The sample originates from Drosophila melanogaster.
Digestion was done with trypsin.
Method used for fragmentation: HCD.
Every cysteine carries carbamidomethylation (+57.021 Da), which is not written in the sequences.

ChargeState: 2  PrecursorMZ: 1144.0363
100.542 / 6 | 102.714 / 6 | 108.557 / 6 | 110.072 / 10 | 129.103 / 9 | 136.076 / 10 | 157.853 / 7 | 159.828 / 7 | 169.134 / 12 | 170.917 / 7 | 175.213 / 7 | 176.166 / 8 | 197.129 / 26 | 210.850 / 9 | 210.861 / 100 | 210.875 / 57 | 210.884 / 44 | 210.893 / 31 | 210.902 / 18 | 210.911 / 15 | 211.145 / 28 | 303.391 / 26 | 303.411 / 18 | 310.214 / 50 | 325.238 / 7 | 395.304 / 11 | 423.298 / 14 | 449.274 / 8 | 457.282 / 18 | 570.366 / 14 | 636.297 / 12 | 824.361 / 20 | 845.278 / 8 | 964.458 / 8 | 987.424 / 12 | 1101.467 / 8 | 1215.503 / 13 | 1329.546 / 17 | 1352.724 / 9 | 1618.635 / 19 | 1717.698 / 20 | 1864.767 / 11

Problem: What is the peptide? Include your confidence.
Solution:
1) LPVIFVCENNNYGMGTSSER, 99%

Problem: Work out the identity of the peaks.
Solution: immonium Y = 136.08 | b2 = 211.15 | b3 = 310.21 | a4 = 395.30 | b4 = 423.30 | internal PVIF = 457.28 | b5 = 570.37 | y6 = 636.30 | y8 = 824.36 | y9 = 987.42 | y10 = 1101.47 | y11 = 1215.50 | y12 = 1329.55 | y14 = 1618.64 | y15 = 1717.70 | y16 = 1864.77

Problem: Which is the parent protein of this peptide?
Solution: Pyruvate dehydrogenase E1 component subunit alpha (Pdha1, Q7KVX1), residues 264 to 283 (shared; other genes: 1).

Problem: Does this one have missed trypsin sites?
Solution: The peptide contains none.